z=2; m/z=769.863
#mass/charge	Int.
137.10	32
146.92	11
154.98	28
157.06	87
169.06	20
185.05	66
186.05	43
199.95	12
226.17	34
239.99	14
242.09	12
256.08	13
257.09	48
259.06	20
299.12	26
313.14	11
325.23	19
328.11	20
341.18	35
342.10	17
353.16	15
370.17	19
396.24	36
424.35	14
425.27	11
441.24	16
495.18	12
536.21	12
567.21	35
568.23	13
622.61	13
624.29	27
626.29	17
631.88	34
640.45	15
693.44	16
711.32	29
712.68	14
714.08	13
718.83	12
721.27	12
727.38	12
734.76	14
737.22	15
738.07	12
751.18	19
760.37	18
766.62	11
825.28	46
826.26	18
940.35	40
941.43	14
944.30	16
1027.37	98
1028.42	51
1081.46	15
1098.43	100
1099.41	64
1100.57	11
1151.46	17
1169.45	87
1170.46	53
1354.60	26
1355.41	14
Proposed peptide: ALGQAASDNSGPEDAK(+8.01) (0.99)
PTMs: a heavy SILAC label on K16 | Elemental formula: C55[13C]6H99N17[15N]2O27 | Calculated monoisotopic mass: 1537.7100 Da | Matched intensity: 63% | Backbone bonds with an ion: 13 of 15
Fragment assignments: y(1)-H2O (137.10), y(1) (154.98), a(2) (157.06), b(2) (185.05), y(2) (226.17), b(3) (242.09), y(3) (341.18), b(4)-NH3 (353.16), b(4) (370.17), b(5) (441.24), b(6)-NH3 (495.18), y(5) (567.21), y(5) isotope (568.23), y(6) (624.29), y(7) (711.32), y(8) (825.28), y(8) isotope (826.26), y(9) (940.35), y(9) isotope (941.43), y(10) (1027.37), y(10) isotope (1028.42), y(11) (1098.43), y(11) isotope (1099.41), y(12)-H2O (1151.46), y(12) (1169.45), y(12) isotope (1170.46), y(14) (1354.60), y(14) isotope (1355.41)

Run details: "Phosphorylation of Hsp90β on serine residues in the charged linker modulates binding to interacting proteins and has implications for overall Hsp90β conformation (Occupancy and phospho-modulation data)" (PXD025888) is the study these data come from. This one is from Homo sapiens. Measurements were performed with Orbitrap Fusion as the instrument. Fragment m/z values are accurate only to about 0.5.